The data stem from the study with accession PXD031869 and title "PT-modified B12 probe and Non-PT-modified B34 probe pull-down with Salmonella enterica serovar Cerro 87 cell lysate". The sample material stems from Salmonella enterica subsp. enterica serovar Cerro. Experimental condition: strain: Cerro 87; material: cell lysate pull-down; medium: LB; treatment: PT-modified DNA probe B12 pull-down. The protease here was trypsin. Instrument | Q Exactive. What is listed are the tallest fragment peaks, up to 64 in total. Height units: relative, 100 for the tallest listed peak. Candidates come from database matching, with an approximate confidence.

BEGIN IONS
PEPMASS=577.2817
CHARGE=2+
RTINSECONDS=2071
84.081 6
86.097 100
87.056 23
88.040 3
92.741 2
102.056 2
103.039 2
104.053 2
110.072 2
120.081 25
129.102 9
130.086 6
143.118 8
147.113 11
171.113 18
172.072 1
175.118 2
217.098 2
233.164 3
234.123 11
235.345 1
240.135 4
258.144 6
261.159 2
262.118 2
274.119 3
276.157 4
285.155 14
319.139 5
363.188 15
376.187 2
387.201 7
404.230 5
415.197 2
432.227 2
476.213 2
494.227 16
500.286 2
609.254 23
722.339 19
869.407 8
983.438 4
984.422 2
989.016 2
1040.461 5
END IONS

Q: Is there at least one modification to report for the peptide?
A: No modification to report.

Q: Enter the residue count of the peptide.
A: Peptide length = 10 residues.

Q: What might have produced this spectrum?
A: LGNFLDMSEK
Reliability: near certain

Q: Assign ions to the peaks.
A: 84.081: imm K-17, 86.097: imm L/I, 87.056: imm N, 88.040: imm D, 102.056: imm E, 104.053: imm M, 120.081: imm F, 129.102: y1-18, 130.086: y1-17, 143.118: a2, 147.113: y1, 171.113: b2, 172.072: int GN, 233.164: int FL-28, 234.123: int NF-28, 258.144: y2-18, 261.159: int FL, 262.118: int NF, 276.157: y2, 285.155: b3, 319.139: int GNF, 363.188: y3, 376.187: int FLD, 404.230: a4, 415.197: b4-17, 432.227: b4, 476.213: y4-18, 494.227: y4, 609.254: y5, 722.339: y6, 869.407: y7, 983.438: y8, 1040.461: y9

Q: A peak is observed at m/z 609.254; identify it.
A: The identity of the m/z 609.254 peak is y5: the last 5 residues (DMSEK), charge 1+.

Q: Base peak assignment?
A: Peak m/z 86.097 -> imm L/I: the immonium ion of leucine or isoleucine.

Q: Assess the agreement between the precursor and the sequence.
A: m/z calculated: 577.2815. Resulting error: +0.3 ppm.